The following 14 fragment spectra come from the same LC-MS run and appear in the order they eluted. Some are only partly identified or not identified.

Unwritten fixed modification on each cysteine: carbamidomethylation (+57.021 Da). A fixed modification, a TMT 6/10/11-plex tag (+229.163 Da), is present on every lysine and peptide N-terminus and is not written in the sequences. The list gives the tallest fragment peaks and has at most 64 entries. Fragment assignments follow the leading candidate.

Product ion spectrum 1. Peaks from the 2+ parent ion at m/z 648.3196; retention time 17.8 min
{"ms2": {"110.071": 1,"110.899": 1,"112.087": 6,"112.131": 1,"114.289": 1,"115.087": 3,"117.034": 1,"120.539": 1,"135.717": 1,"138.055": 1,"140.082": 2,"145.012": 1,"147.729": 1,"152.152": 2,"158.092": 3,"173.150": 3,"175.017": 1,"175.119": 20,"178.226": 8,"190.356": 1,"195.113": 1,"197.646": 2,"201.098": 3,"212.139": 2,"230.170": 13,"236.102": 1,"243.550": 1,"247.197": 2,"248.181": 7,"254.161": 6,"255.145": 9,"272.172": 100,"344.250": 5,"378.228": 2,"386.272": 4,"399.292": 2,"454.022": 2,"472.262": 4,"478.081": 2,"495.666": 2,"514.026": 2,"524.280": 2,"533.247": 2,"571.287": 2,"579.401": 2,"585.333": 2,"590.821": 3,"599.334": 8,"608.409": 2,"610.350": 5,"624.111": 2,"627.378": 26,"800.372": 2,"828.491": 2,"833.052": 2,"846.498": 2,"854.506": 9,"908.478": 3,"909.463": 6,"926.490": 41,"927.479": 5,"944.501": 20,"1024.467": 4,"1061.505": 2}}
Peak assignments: 175.119 [y1 +R], 272.172 [y2 +P], 571.287 [y5 +PSD], 386.272 [b1 +R], 1024.467 [b7], 158.092 [y1-NH3], 254.161 [y2-H2O], 255.145 [y2-NH3], 627.378 [b4-H3PO4], 926.490 [b7-H3PO4], 599.334 [p-H3PO4++], 112.087 [Imm-R-NH3], 230.170 [intact tag]
Interpretation: RTGT[Phospho]PSDPR - 70%; else RT[Phospho]GTPSDPR - 25%
Same sequence; the site is what is uncertain.

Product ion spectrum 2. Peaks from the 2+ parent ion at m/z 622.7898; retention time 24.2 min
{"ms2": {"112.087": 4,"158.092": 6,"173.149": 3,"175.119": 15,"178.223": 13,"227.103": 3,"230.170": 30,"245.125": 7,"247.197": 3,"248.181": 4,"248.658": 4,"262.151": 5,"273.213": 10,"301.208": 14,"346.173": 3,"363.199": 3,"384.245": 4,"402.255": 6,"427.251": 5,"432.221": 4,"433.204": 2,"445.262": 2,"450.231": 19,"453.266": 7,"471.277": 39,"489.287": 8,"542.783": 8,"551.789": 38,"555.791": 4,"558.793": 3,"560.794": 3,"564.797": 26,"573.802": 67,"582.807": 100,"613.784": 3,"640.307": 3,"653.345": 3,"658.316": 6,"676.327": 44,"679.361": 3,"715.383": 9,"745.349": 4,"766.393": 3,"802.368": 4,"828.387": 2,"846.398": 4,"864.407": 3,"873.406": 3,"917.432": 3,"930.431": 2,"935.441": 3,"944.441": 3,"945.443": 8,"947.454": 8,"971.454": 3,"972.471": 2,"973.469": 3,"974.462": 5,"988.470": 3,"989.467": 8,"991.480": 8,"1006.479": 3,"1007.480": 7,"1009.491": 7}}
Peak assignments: 175.119 [y1 +R], 262.151 [y2 +S], 363.199 [y3 +T], 450.231 [y4 +S], 676.327 [y6 +PE], 301.208 [b1 +A], 402.255 [b2 +T], 158.092 [y1-NH3], 245.125 [y2-NH3], 346.173 [y3-NH3], 432.221 [y4-H2O], 433.204 [y4-NH3], 658.316 [y6-H2O], 745.349 [y7-H3PO4], 846.398 [y8-H3PO4], 384.245 [b2-H2O], 471.277 [b3-H3PO4], 273.213 [a1], 573.802 [p-H3PO4++], 613.784 [p-H2O++], 227.103 [internal PE], 112.087 [Imm-R-NH3], 230.170 [intact tag]
Interpretation: ATS[Phospho]PESTSR - 99%
Precursor mass error: +0.2 ppm
Matched intensity: 47%
Residues the ladder does not order: P4-E5

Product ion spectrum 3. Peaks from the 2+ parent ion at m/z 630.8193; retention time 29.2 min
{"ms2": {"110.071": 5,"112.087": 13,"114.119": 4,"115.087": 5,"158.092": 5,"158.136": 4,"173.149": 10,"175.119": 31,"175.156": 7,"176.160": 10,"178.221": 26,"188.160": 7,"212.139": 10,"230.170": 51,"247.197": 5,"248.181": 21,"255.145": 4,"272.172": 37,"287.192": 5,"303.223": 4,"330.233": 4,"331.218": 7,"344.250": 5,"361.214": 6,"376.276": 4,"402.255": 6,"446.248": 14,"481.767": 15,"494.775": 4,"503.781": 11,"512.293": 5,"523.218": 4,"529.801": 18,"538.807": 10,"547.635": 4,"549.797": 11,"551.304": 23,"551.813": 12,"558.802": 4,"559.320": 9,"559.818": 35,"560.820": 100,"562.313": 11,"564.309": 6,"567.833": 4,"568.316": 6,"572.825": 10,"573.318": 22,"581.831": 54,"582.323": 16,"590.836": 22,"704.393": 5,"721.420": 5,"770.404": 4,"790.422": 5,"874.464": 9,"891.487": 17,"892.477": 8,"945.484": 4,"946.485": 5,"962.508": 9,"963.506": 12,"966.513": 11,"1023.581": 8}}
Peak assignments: 175.119 [y1 +R], 272.172 [y2 +P], 331.218 [b1 +T], 402.255 [b2 +A], 721.420 [b4 +YR], 361.214 [b4++], 158.092 [y1-NH3], 255.145 [y2-NH3], 704.393 [b4-NH3], 891.487 [b6-H3PO4], 446.248 [b6-H3PO4++], 494.775 [b7-H3PO4++], 303.223 [a1], 581.831 [p-H3PO4++], 112.087 [Imm-R-NH3], 230.170 [intact tag]
Interpretation: TAYRTS[Phospho]PR - 98%
Precursor mass error: +1.1 ppm
Matched intensity: 32%
Residues the ladder does not order: Y3-R4, T5-S6

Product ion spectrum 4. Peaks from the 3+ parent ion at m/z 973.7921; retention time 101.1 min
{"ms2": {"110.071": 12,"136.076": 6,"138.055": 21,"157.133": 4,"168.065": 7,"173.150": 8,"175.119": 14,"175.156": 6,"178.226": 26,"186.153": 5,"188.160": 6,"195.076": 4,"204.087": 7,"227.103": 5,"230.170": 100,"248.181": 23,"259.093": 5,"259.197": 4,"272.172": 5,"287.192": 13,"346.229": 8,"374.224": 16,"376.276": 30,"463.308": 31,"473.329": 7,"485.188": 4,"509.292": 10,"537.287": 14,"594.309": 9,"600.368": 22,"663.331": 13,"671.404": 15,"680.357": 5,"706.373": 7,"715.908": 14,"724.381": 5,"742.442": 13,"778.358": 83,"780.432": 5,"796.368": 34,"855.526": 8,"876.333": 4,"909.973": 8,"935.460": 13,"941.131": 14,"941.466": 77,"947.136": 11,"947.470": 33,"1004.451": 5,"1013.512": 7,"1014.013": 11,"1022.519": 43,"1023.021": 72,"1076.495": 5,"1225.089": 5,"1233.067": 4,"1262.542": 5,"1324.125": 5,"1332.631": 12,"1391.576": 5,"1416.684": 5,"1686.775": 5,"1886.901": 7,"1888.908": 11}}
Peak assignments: 376.276 [y1 +K], 463.308 [y2 +S], 600.368 [y3 +H], 671.404 [y4 +A], 742.442 [y5 +A], 855.526 [y6 +L], 715.908 [y10++], 780.432 [y11++ +E], 1022.519 [y15++], 287.192 [b1 +G], 374.224 [b2 +S], 537.287 [b3 +Y], 594.309 [b4 +G], 876.333 [b6 +S[Phospho]D], 1013.512 [y15-H2O++], 1014.013 [y15-NH3++], 663.331 [b5-H3PO4], 778.358 [b6-H3PO4], 1004.451 [b8-H3PO4], 1262.542 [b10-H3PO4], 1391.576 [b11-H3PO4], 259.197 [a1], 346.229 [a2], 509.292 [a3], 941.131 [p-H3PO4+++], 227.103 [internal PE], 259.093 [internal EE], 485.188 [internal PEEE], 110.071 [Imm-H], 136.076 [Imm-Y], 230.170 [intact tag], 1023.021 [y15++ M+1]
Interpretation: GSYGS[Phospho]DPEEEEYRQQLAAHSK - 99%
Precursor mass error: +1.9 ppm
Matched intensity: 60%
Residues the ladder does not order: S5-D6, P7-E10, Y12-Q15

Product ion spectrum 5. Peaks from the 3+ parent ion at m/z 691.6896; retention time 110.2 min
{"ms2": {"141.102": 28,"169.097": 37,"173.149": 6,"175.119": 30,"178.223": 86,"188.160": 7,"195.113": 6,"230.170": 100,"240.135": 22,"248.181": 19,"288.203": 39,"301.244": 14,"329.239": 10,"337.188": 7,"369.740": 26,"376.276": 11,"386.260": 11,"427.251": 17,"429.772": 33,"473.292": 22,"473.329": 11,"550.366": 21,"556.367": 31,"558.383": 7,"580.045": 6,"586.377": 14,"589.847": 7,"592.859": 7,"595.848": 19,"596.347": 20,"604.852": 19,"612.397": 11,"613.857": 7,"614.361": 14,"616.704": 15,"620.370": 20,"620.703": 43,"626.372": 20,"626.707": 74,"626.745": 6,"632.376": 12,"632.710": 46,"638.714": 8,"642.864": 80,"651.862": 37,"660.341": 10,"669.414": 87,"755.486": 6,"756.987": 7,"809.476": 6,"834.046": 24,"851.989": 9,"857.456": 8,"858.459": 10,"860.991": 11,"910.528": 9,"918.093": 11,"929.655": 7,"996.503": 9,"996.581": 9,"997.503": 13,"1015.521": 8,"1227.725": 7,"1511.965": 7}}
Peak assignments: 175.119 [y1 +R], 429.772 [y5++], 329.239 [b1 +V], 386.260 [b2 +G], 473.292 [b3 +S], 586.377 [b4 +L], 604.852 [y9-H3PO4++], 669.414 [b5-H3PO4], 301.244 [a1], 558.383 [a4], 230.170 [intact tag]
Interpretation: VGSLT[Phospho]PPSS[Phospho]PKTQR - 75%; else VGSLT[Phospho]PPS[Phospho]SPKTQR - 20%
Same sequence; the site is what is uncertain.

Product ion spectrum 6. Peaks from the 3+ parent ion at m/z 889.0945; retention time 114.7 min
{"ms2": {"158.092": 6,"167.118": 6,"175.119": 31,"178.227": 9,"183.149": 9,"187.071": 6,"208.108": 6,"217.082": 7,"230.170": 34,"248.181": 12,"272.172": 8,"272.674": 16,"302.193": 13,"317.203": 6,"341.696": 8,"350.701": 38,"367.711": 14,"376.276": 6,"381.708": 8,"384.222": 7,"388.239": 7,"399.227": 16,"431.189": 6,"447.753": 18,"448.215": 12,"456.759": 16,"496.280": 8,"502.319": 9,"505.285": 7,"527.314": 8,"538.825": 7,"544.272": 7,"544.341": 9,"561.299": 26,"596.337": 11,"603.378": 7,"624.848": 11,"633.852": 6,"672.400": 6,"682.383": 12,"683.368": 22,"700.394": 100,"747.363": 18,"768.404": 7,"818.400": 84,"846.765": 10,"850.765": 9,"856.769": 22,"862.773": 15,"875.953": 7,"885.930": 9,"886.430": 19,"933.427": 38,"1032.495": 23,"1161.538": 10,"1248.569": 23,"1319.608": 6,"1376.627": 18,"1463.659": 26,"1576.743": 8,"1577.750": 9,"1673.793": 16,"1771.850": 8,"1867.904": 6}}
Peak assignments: 175.119 [y1 +R], 448.215 [y4 +GSE], 561.299 [y5 +L], 747.363 [y7 +GE], 818.400 [y8 +A], 933.427 [y9 +D], 1032.495 [y10 +V], 1161.538 [y11 +E], 1248.569 [y12 +S], 1319.608 [y13 +A], 1376.627 [y14 +G], 1463.659 [y15 +S], 1576.743 [y16 +L], 1673.793 [y17 +P], 885.930 [y18++ +P], 1867.904 [y19 +P], 317.203 [b1 +S], 388.239 [b2 +A], 544.341 [b3 +R], 272.674 [b3++], 158.092 [y1-NH3], 431.189 [y4-NH3], 544.272 [y5-NH3], 527.314 [b3-NH3], 700.394 [b5-H3PO4], 350.701 [b5-H3PO4++], 399.227 [b6-H3PO4++], 447.753 [b7-H3PO4++], 496.280 [b8-H3PO4++], 596.337 [b10-H3PO4++], 624.848 [b11-H3PO4++], 768.404 [b14-H3PO4++], 187.071 [internal DA], 217.082 [internal SE], 230.170 [intact tag], 886.430 [y18++ M+1], 1577.750 [y16 M+1]
Interpretation: SARSS[Phospho]PPPLSGASEVDAGELGSER - 90%; else SARS[Phospho]SPPPLSGASEVDAGELGSER - 10%
Same sequence; the site is what is uncertain.
Precursor mass error: +0.8 ppm
Matched intensity: 72%
Residues the ladder does not order: S4-S5, G18-E19, G21-E23

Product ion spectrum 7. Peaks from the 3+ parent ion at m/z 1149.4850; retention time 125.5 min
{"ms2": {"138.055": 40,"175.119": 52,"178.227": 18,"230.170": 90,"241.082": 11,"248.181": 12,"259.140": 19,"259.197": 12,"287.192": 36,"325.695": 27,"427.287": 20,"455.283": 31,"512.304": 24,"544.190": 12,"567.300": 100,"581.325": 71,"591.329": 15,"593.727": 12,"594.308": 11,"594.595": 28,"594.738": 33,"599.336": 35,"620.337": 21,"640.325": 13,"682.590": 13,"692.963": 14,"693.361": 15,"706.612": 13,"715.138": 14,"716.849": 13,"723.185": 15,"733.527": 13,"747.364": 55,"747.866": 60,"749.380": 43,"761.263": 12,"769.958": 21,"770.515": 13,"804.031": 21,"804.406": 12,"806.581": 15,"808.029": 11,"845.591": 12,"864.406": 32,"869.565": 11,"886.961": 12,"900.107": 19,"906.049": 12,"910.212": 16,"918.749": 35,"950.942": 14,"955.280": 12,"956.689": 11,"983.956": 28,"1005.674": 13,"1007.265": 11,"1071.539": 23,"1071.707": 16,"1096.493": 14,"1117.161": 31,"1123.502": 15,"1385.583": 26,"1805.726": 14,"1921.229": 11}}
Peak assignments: 175.119 [y1 +R], 620.337 [y6], 749.380 [y7 +E], 864.406 [y8 +D], 567.300 [y10++ +LR], 747.364 [y14++], 287.192 [b1 +G], 455.283 [b3 +PA], 512.304 [b4 +G], 259.140 [y2-NH3], 581.325 [b5-H3PO4], 1096.493 [b9-H3PO4], 259.197 [a1], 427.287 [a3], 230.170 [intact tag], 747.866 [y14++ M+1]
Interpretation: GPAGS[Phospho]PCEEGDDVEEDGTSDLRDEASSVTR - 90%
Precursor mass error: +0.8 ppm
Matched intensity: 45%
Residues the ladder does not order: P2-A3, S5-D16, G17-D20, L21-R22, A25-T29

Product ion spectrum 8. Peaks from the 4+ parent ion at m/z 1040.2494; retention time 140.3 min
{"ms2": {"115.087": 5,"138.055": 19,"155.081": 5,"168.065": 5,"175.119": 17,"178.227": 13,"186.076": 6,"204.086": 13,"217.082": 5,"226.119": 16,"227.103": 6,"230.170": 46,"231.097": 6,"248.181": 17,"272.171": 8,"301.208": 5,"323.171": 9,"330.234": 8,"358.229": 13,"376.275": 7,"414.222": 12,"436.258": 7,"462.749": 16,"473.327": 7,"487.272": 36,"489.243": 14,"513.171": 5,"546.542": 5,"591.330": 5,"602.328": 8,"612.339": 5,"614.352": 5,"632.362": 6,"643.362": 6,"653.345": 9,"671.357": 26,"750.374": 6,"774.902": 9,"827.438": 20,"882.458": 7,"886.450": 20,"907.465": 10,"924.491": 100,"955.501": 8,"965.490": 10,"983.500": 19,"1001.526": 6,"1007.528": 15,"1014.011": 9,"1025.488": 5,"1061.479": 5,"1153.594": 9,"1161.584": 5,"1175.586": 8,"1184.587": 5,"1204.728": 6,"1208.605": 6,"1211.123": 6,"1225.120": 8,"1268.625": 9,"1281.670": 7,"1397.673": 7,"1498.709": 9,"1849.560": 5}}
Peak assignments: 175.119 [y1 +R], 489.243 [y4 +GQE], 602.328 [y5 +L], 827.438 [y7 +PQ], 414.222 [y7++], 924.491 [y8 +P], 462.749 [y8++], 1153.594 [y10 +TQ], 1268.625 [y11 +D], 1397.673 [y12 +E], 1498.709 [y13 +T], 358.229 [b2 +GA], 487.272 [b3 +E], 671.357 [b5 +PS], 882.458 [b8 +PGG], 983.500 [b9 +T], 1208.605 [b11 +PQ], 774.902 [b14++ +PSR], 907.465 [y8-NH3], 653.345 [b5-H2O], 965.490 [b9-H2O], 886.450 [b17-H3PO4++], 1025.488 [b19-H2O++], 1014.011 [b20-H3PO4++], 1175.586 [b23-H3PO4++], 1225.120 [b24-H3PO4++], 1281.670 [b25-H3PO4++], 330.234 [a2], 643.362 [a5], 955.501 [a9], 155.081 [internal PG], 217.082 [internal DT], 226.119 [internal PQ], 227.103 [internal EP], 231.097 [internal TE], 323.171 [internal PQP], 436.258 [internal PPQL], 230.170 [intact tag]
Interpretation: GAEPSPGGTPQPSRPGS[Phospho]PTGPPEVITEDTQPPQLGQER - 85%
Precursor mass error: -5.3 ppm
Matched intensity: 74%
Residues the ladder does not order: G1-A2, P4-S5, P6-G8, P10-Q11, P12-R14, P15-I25, T29-Q30, P32-Q33, G35-E37

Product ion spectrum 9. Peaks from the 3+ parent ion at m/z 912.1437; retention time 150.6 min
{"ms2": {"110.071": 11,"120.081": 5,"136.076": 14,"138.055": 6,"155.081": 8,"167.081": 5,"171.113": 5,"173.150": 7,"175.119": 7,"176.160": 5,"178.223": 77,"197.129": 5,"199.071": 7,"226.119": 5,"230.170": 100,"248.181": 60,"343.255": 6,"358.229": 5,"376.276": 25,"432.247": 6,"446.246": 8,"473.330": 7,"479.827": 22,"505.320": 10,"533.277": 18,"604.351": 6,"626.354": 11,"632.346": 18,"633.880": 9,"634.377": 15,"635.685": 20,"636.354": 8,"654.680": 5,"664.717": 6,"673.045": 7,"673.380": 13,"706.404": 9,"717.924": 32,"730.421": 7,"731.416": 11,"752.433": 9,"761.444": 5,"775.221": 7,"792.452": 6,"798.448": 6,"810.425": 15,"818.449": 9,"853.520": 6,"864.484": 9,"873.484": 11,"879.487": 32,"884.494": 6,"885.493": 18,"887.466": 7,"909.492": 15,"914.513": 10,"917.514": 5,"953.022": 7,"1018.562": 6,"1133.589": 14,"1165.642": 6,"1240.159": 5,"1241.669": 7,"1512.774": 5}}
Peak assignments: 376.276 [y1 +K], 505.320 [y2 +E], 636.354 [y3 +M], 810.425 [y5 +SS], 909.492 [y6 +V], 633.880 [y7++ +K], 717.924 [y9++ +PA], 446.246 [b2 +SE], 533.277 [b3 +S], 632.346 [b4 +V], 731.416 [b5 +V], 818.449 [b6 +S], 1018.562 [b8 +SL], 1133.589 [b9 +D], 752.433 [y10-H3PO4++], 887.466 [b7-H2O], 864.484 [b13-H3PO4++], 604.351 [a4], 879.487 [p-H3PO4+++], 230.170 [intact tag]
Interpretation: SESVVSSLDS[Phospho]PAKVSSMEK - 99%
Precursor mass error: -0.9 ppm
Matched intensity: 43%
Residues the ladder does not order: S1-E2, S7-L8, P11-A12

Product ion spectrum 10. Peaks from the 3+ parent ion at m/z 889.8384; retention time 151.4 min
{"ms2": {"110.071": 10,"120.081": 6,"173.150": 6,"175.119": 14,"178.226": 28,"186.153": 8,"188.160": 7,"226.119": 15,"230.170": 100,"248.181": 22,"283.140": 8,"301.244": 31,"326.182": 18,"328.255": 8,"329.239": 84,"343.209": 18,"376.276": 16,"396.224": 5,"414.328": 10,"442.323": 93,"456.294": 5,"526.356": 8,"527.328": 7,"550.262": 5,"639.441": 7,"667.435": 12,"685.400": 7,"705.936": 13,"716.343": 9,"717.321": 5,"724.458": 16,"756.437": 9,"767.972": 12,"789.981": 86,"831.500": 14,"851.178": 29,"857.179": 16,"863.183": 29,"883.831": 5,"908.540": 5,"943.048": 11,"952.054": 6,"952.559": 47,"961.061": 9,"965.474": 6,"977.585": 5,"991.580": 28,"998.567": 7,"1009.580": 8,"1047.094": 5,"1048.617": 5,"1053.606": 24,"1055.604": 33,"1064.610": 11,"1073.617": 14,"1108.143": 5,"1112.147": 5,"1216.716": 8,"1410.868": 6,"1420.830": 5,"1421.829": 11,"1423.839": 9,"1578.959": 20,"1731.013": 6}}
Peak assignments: 175.119 [y1 +R], 343.209 [y3 +PA], 456.294 [y4 +L], 527.328 [y5 +A], 685.400 [y7 +SA], 756.437 [y8 +A], 952.559 [y10 +PV], 1053.606 [y11 +T], 1410.868 [y12 +K], 705.936 [y12++], 1578.959 [y14 +PA], 789.981 [y14++], 329.239 [b1 +V], 442.323 [b2 +L], 667.435 [b4 +PQ], 724.458 [b5 +G], 908.540 [b7 +PS], 326.182 [y3-NH3], 831.500 [y15-H3PO4++], 952.054 [y18-H3PO4++], 1064.610 [y20-H3PO4++], 991.580 [b8-H3PO4], 301.244 [a1], 414.328 [a2], 639.441 [a4], 857.179 [p-H3PO4+++], 883.831 [p-H2O+++], 226.119 [internal PQ], 283.140 [internal PQG], 396.224 [internal LPQG], 526.356 [internal PAK], 230.170 [intact tag]
Interpretation: VLPQGPST[Phospho]PAKTPVASAALPAR - 99%
Precursor mass error: +0.3 ppm
Matched intensity: 68%
Residues the ladder does not order: P3-Q4, P6-S7, P9-A10, P13-V14, S16-A17, P20-A21

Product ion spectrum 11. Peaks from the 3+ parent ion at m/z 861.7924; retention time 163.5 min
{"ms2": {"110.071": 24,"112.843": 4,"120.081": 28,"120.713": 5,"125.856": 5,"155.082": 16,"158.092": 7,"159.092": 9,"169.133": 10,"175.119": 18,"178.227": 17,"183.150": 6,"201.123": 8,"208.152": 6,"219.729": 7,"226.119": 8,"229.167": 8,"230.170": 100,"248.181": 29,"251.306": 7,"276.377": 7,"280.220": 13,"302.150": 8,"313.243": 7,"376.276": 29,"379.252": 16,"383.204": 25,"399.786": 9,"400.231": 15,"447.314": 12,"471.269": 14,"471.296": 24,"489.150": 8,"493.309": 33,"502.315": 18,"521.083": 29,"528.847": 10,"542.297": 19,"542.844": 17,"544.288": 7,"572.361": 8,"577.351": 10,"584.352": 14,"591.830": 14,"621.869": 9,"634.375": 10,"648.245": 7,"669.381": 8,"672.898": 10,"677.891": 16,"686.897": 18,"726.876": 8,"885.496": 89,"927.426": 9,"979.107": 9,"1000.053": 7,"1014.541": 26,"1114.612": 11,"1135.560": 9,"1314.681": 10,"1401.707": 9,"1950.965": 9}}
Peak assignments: 175.119 [y1 +R], 400.231 [y4 +PGA], 471.269 [y5 +A], 584.352 [y6 +L], 885.496 [y9 +PGF], 1014.541 [y10 +E], 1314.681 [y13 +NSV], 1401.707 [y14 +S], 542.297 [b5++], 591.830 [b6++ +V], 158.092 [y1-NH3], 383.204 [y4-NH3], 379.252 [b3-H3PO4++], 493.309 [b5-H3PO4++], 542.844 [b6-H3PO4++], 686.897 [b9-H3PO4++], 726.876 [b9-H2O++], 226.119 [internal APG], 302.150 [internal PGF], 120.081 [Imm-F], 230.170 [intact tag]
Interpretation: KTS[Phospho]LDVSNSVEPGFLAPGAR - 80%; else KT[Phospho]SLDVSNSVEPGFLAPGAR - 20%
Same sequence; the site is what is uncertain.

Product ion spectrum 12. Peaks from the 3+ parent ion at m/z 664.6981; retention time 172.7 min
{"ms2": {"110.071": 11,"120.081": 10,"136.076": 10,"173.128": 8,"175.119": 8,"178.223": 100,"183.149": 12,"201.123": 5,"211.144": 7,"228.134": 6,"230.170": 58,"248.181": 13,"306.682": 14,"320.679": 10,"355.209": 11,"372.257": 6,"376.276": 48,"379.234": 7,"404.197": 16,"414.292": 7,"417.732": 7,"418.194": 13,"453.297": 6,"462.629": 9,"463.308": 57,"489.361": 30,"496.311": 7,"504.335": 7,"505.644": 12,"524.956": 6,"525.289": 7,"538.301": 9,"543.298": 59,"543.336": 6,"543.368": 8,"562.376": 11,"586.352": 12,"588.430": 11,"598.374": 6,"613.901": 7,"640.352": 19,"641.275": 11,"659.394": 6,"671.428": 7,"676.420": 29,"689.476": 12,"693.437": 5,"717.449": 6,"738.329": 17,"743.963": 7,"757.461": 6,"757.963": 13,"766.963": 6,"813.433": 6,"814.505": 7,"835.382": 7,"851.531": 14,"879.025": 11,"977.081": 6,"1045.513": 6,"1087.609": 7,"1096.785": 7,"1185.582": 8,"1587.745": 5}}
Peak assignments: 376.276 [y1 +K], 463.308 [y2 +S], 562.376 [y3 +V], 676.420 [y4 +N], 641.275 [b3 +TET[Phospho]], 738.329 [b4 +P], 835.382 [b5 +P], 1045.513 [b7 +PL], 659.394 [y4-NH3], 543.298 [b3-H3PO4], 640.352 [b4-H3PO4], 1185.582 [b9-H2O], 379.234 [internal PPLA], 230.170 [intact tag]
Interpretation: TET[Phospho]PPPLASLNVSK - 90%; else T[Phospho]ETPPPLASLNVSK - 10%
Same sequence; the site is what is uncertain.
Precursor mass error: -1.1 ppm
Matched intensity: 39%
Residues the ladder does not order: T1-T3, P6-L7, A8-L10

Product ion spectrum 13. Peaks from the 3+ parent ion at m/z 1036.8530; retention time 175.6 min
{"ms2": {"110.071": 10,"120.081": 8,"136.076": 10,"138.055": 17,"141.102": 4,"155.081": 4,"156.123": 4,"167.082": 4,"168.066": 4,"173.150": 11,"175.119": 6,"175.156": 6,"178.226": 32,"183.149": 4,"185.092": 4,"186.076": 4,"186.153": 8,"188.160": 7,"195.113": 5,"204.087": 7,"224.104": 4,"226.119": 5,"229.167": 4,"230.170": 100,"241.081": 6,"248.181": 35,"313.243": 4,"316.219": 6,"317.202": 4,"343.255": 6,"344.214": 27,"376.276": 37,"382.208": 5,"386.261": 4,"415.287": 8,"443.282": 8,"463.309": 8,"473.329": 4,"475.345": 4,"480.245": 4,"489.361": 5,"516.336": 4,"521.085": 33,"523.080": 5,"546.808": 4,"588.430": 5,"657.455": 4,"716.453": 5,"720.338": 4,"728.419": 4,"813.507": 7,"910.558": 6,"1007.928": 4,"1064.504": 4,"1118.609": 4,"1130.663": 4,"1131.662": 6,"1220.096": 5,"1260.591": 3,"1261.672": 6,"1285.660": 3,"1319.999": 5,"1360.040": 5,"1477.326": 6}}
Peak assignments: 376.276 [y1 +K], 475.345 [y2 +V], 716.453 [y5 +PGS], 813.507 [y6 +P], 910.558 [y7 +P], 344.214 [b1 +N], 443.282 [b2 +V], 316.219 [a1], 415.287 [a2], 480.245 [internal PPGLD], 120.081 [Imm-F], 136.076 [Imm-Y], 230.170 [intact tag]
Interpretation: NVPPGLDEYNPFSDSRT[Phospho]PPPGSVK - 35%; else NVPPGLDEYNPFSDS[Phospho]RTPPPGSVK - 20%; else NVPPGLDEYNPFS[Phospho]DSRTPPPGSVK - 20%; else NVPPGLDEY[Phospho]NPFSDSRTPPPGSVK - 15%
Same sequence; the site is what is uncertain.

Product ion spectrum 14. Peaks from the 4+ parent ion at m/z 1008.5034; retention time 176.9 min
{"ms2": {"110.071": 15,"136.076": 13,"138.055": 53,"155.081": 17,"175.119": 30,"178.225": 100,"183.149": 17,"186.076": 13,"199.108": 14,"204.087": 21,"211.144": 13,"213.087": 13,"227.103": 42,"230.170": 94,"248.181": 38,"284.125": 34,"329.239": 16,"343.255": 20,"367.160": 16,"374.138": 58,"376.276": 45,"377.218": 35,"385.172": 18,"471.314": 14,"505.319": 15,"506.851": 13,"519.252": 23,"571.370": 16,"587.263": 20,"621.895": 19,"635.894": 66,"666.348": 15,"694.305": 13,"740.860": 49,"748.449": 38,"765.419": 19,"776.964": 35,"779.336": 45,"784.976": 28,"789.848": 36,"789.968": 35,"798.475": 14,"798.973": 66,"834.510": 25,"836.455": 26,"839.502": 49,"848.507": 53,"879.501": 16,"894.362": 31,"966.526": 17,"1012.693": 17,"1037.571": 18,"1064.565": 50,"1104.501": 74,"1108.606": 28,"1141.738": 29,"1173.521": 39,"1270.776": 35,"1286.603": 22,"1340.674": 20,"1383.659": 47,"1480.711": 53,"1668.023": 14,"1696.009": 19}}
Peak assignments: 175.119 [y1 +R], 519.252 [y4 +SQE], 779.336 [y6 +ME], 894.362 [y7 +D], 1104.501 [y9 +PI], 789.848 [y13++], 343.255 [b1 +L], 471.314 [b2 +Q], 1012.693 [b5 +ALK], 506.851 [b5++], 1141.738 [b6 +E], 571.370 [b6++], 1270.776 [b7 +E], 635.894 [b7++], 748.449 [b9++ +PQ], 798.973 [b10++ +T], 1696.009 [b11 +V], 848.507 [b11++], 1173.521 [y10-H3PO4], 587.263 [y10-H3PO4++], 1286.603 [y11-H3PO4], 1383.659 [y12-H3PO4], 1480.711 [y13-H3PO4], 740.860 [y13-H3PO4++], 789.968 [b10-H2O++], 839.502 [b11-H2O++], 155.081 [internal PG], 183.149 [internal PL-CO], 199.108 [internal TP], 211.144 [internal PL], 227.103 [internal EP], 284.125 [internal PGE], 374.138 [internal PEM[Oxidation]], 385.172 [internal PGET], 230.170 [intact tag]
Interpretation: LQALKEEPQTVPEM[Oxidation]PGETPPLS[Phospho]PIDMESQER - 98%
Precursor mass error: +3.0 ppm
Matched intensity: 62%
Residues the ladder does not order: A3-K5, P8-Q9, P12-T18, P19-S22, P23-I24, M26-E27, S28-E30

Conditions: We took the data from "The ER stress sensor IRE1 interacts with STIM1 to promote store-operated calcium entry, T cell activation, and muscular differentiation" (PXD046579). Sampled organism(s): Mus musculus. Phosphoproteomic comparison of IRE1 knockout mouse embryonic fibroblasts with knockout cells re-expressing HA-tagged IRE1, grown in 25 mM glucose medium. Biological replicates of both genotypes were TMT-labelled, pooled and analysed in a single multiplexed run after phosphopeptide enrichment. The sample: strain: mouse embryonic fibroblasts; material: cells; medium: 25 mM glucose medium; extract: Fe-NTA phosphopeptide enrichment; mixed genotypes: IRE1 knockout and IRE1 knockout with IRE1-HA re-expression. Proteolytic enzyme: trypsin. Precursors were fragmented using HCD; instrument: Orbitrap Fusion Lumos.